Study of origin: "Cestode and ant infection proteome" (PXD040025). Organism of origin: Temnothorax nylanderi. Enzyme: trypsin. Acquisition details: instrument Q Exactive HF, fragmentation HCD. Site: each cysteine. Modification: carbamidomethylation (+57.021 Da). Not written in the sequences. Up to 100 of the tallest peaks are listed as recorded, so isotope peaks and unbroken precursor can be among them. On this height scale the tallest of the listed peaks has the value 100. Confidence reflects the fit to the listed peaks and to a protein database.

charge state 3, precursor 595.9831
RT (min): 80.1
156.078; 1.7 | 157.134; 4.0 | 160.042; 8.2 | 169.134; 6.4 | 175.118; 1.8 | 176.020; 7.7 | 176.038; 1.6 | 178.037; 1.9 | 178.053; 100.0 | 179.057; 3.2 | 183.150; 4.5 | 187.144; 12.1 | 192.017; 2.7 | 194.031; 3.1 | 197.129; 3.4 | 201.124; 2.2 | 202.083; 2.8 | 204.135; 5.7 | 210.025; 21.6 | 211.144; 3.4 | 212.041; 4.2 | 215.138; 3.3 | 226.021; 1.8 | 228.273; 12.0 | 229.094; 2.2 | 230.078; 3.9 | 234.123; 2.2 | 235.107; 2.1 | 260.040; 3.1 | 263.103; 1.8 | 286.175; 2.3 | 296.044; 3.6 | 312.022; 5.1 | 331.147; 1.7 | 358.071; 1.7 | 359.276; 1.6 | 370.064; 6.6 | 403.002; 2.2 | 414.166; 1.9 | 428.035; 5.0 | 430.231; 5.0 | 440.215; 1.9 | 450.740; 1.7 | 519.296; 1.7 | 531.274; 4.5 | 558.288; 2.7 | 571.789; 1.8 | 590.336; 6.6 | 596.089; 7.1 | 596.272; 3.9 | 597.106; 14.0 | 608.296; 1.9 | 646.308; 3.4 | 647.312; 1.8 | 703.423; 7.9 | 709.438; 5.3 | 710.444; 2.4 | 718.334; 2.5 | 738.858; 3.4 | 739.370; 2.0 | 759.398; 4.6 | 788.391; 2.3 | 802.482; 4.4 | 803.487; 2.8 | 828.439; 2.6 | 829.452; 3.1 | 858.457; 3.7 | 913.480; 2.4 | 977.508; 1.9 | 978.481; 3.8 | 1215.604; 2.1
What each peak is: 204.135 = y2 +GK; 430.231 = y4 +PE; 531.274 = y5 +T; 646.308 = y6 +D; 759.398 = y7 +I; 858.457 = y8 +V; 1215.604 = y11 +YGH; 608.296 = y11^2; 738.858 = y13^2 +NF; 788.391 = y14^2 +V; 211.144 = b2 +LP; 977.508 = y9-H2O; 978.481 = y9-NH3; 183.150 = a2; 647.312 = y6+i
Hits:
1. LPVNFYGHVIDTPEGK: 90%
Precursor error: +9.9 ppm
Explained intensity: 14%
Backbone bonds with an ion: 9 of 15
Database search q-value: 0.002
Termini: one end was not made by the enzyme